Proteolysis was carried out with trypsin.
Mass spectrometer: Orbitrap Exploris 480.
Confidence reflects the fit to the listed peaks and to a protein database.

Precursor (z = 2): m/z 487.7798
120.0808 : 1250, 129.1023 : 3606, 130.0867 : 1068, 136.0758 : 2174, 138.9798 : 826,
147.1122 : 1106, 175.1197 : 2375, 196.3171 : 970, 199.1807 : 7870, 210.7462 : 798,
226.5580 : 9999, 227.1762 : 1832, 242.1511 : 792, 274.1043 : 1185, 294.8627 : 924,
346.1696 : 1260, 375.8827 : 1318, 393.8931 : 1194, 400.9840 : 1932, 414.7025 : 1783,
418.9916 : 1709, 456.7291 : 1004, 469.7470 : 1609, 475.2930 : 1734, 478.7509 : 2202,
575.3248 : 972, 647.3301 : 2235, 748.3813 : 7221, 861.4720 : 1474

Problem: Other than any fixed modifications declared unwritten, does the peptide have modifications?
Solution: None.

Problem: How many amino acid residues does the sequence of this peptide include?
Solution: Length: 9 residues.

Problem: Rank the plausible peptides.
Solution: LLTGDIQSK
Confidence: 0.99

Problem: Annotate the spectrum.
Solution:
ion	m/z
a2	199.1807
y7	748.3813
y1-H2O	129.1023
y6	647.3301
b2	227.1762
y4	475.2930
y8	861.4720
int. TGD	274.1043
y1	147.1122
y1-NH3	130.0867